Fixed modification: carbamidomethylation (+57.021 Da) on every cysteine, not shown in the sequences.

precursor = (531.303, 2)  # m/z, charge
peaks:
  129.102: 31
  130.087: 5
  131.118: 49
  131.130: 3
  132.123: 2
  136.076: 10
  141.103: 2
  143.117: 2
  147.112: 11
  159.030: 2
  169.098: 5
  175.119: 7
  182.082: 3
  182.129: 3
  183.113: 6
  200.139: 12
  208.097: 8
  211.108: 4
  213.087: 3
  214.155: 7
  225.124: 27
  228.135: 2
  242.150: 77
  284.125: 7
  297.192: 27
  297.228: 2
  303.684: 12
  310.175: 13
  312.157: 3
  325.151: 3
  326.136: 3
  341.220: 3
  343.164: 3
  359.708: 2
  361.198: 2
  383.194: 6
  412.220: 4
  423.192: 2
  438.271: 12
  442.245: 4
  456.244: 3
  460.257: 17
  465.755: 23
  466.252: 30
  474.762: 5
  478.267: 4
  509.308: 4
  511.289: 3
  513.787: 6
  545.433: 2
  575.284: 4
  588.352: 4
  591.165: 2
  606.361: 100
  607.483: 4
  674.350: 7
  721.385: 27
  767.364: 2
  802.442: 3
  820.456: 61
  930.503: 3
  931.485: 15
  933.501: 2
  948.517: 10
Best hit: IQVDPAKYK
Confidence: 0.65
Other contenders: LQVDPAKYK, 0.35
Precursor neutral mass: 1060.591 Da
Peak labels (first sequence):
606.361 → y5
242.150 → b2
820.456 → y7
129.102 → y1-H2O
466.252 → y8-NH3^2
225.124 → b2-NH3
721.385 → y6
297.192 → int PAK
465.755 → y8-H2O^2
460.257 → int PAKY
931.485 → y8-NH3
310.175 → y2
200.139 → int AK
438.271 → y3
303.684 → y5^2
147.112 → y1
948.517 → y8
136.076 → immonium Y
214.155 → a2
284.125 → int DPA
383.194 → int VDPA
169.098 → int PA
474.762 → y8^2
130.087 → y1-NH3
509.308 → y4
412.220 → int DPAK
343.164 → int QVD
456.244 → b4
930.503 → y8-H2O
312.157 → int VDP
802.442 → y7-H2O
341.220 → b3
213.087 → int DP
361.198 → y6^2
141.103 → int PA-CO
228.135 → int QV

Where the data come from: Protein cleavage by trypsin. Spectra from Q Exactive HF.